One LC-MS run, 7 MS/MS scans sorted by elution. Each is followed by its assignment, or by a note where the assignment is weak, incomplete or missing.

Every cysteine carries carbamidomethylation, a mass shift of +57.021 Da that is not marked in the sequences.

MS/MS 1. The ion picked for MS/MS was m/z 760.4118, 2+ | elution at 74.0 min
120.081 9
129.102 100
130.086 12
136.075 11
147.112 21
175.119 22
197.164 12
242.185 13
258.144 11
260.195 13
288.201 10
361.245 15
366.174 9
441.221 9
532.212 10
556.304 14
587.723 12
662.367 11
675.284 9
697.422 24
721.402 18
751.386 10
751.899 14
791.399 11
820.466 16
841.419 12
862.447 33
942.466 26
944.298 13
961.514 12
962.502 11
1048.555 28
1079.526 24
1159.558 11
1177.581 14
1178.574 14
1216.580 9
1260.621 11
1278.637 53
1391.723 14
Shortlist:
1. KITESVAETAQ(+0.98)TIK, very strong, 99%
Calculated monoisotopic mass: 1518.8141 Da | Matched intensity: 62% | Bonds covered: 11 of 13 | Order not fixed by the main ion series: T9-Q11
Ion assignments:
ion	m/z
y1	147.112
y2	260.195
y3	361.245
y6	662.367
y7	791.399
y8	862.447
y9	961.514
y10	1048.555
y11	1177.581
y12	1278.637
y13	1391.723
b2	242.185
b12	1260.621
y1-H2O	129.102
y1-NH3	130.086
b8-NH3	841.419
b9-NH3	942.466
parent-NH3^2	751.899
int(SVA)	258.144
y11+i	1178.574

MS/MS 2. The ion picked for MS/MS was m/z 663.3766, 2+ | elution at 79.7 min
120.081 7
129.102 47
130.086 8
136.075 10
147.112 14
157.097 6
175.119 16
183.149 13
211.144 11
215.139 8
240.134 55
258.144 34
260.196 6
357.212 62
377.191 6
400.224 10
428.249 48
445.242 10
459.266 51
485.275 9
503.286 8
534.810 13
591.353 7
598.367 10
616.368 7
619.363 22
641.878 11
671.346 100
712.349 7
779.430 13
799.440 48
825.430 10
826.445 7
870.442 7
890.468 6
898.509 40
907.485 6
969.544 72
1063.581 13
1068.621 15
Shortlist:
1. (+43.01)-TLVAVKPDGVQR, very strong, 99%
Calculated monoisotopic mass: 1324.7463 Da | Matched intensity: 76% | Bonds covered: 8 of 11 | Order not fixed by the main ion series: P7-D8, G9-Q11
Ion assignments:
ion	m/z
y1	175.119
y4	459.266
y6	671.346
y7	799.440
y7^2	400.224
y8	898.509
y9	969.544
y9^2	485.275
y10	1068.621
y10^2	534.810
y11^2	591.353
b2	258.144
b3	357.212
b4	428.249
b2-H2O	240.134
b9-NH3	907.485
b10-H2O^2	503.286
int(GV-CO)	129.102
int(GV)	157.097

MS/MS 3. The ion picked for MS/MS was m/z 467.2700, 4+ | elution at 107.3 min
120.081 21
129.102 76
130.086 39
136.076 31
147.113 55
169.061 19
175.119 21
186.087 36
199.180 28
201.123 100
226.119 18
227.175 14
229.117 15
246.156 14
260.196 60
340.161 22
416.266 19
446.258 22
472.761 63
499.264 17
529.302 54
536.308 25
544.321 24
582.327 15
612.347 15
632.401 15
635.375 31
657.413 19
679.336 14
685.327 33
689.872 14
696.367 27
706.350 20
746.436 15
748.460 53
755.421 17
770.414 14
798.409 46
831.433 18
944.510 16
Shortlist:
1. DLKPQNLLINRN(+0.98)GELK, moderate, 80%
2. DLKPQNLLIN(+0.98)RNGELK, very weak, 10%
Ion assignments under the best match:
ion	m/z
y1	147.113
y2	260.196
y4	446.258
y7	831.433
y8	944.510
y8^2	472.761
y9^2	529.302
y13^2	755.421
b2	229.117
b5	582.327
b6	696.367
y1-H2O	129.102
y1-NH3	130.086
b6-NH3	679.336
a2	201.123
int(LL-CO)	199.180
int(PQ)	226.119
int(LL)	227.175
int(PQN)	340.161
int(INRN(+0.98))	499.264

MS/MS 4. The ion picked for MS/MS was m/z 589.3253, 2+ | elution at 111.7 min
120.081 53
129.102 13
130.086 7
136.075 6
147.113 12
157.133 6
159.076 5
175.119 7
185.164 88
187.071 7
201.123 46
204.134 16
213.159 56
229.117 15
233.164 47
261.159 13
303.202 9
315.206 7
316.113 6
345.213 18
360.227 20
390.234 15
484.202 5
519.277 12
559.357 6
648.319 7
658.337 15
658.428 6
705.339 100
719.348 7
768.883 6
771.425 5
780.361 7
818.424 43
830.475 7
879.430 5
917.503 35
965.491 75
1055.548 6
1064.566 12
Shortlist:
1. LVFLGEQ(+0.98)SVGK, very strong, 99%
Calculated monoisotopic mass: 1176.6390 Da | Matched intensity: 74% | Bonds covered: 10 of 10 | Order not fixed by the main ion series: none
Ion assignments:
ion	m/z
y1	147.113
y2	204.134
y3	303.202
y4	390.234
y5	519.277
y6	648.319
y7	705.339
y8	818.424
y9	965.491
y10	1064.566
b2	213.159
b3	360.227
y1-H2O	129.102
y1-NH3	130.086
a2	185.164
int(GE-CO)	159.076
int(GE)	187.071
int(FL-CO)	233.164
int(FL)	261.159
int(GEQ(+0.98))	316.113
imm F	120.081

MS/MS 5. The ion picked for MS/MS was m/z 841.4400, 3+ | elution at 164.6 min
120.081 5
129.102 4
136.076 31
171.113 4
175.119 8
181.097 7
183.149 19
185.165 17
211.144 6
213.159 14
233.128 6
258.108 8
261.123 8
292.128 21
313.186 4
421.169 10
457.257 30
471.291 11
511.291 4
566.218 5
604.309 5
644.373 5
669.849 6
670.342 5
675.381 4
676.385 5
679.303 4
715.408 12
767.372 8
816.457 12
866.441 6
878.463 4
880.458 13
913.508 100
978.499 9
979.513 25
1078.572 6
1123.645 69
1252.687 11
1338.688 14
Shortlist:
1. LAQQYYLVYQEPIPTAQLVQ(+0.98)R, weak, 50%
2. LAQQYYLVYQEPIPTAQ(+0.98)LVQR, weak, 40%
Ion assignments under the best match:
ion	m/z
y1	175.119
y5	644.373
y6	715.408
y7	816.457
y8	913.508
y8^2	457.257
y10	1123.645
y11	1252.687
b3	313.186
b5	604.309
b6	767.372
b7	880.458
int(PI-CO)	183.149
int(LV-CO)	185.165
int(PI)	211.144
int(LV)	213.159
int(QE)	258.108
int(QY)	292.128
int(YQE)	421.169
imm Y	136.076

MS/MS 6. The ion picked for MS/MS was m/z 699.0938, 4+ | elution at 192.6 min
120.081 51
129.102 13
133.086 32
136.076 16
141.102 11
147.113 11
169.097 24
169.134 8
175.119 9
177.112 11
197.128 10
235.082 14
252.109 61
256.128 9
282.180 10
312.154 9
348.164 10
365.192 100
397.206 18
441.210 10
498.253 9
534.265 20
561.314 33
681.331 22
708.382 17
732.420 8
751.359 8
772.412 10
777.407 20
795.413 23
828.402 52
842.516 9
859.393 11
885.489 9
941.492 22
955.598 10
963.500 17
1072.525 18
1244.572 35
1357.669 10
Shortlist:
1. NHIPVFSPALTDGSLGDMIFFHSYK, very strong, 99%
Calculated monoisotopic mass: 2792.3632 Da | Matched intensity: 85% | Bonds covered: 17 of 24 | Order not fixed by the main ion series: N1-H2, P4-V5, P8-A9, T11-D12, G13-S14, G16-D17, S23-Y24
Ion assignments:
ion	m/z
y1	147.113
y3	397.206
y4	534.265
y5	681.331
y6	828.402
y7	941.492
y8	1072.525
y10	1244.572
y11	1357.669
y13^2	751.359
y15^2	859.393
b2	252.109
b3	365.192
b5	561.314
b6	708.382
b7	795.413
b9	963.500
y1-H2O	129.102
b2-NH3	235.082
b3-NH3	348.164
b7-H2O	777.407
int(PA-CO)	141.102
int(PA)	169.097
int(PV-CO)	169.134
int(PV)	197.128
int(SPA)	256.128
int(PAL)	282.180
int(PALTD)	498.253
imm F	120.081
imm Y	136.076

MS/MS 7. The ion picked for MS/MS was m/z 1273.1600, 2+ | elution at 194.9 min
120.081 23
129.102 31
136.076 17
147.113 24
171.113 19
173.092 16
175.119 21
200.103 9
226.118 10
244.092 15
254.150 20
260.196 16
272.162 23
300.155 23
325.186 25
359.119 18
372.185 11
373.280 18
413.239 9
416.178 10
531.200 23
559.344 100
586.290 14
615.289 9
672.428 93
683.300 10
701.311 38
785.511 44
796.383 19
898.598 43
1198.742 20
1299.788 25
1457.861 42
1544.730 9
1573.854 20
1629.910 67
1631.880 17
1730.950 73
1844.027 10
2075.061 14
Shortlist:
1. VATAQDDITGDGTTSNVLIIGELLK via the M+1 peak, strong, 90%
Calculated monoisotopic mass: 2543.3330 Da | Matched intensity: 83% | Bonds covered: 15 of 24 | Order not fixed by the main ion series: V1-A2, A4-D7, G10-D11, G12-T13, S15-V17, G21-E22
Ion assignments:
ion	m/z
y1	147.113
y2	260.196
y3	373.280
y5	559.344
y6	672.428
y7	785.511
y8	898.598
y11	1198.742
y12	1299.788
y14	1457.861
y16	1629.910
y17	1730.950
y18	1844.027
b2	171.113
b3	272.162
b7	701.311
y1-H2O	129.102
b3-H2O	254.150
b4-H2O	325.186
b7-H2O	683.300
b8-H2O	796.383
int(AT)	173.092
int(AQ)	200.103
int(QD)	244.092
int(IGE)	300.155
int(QDD)	359.119
int(ATAQ)	372.185
int(IIGE)	413.239
int(TAQD)	416.178

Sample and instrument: organism=Homo sapiens. Digestion protease: trypsin. Fragmentation was carried out by HCD.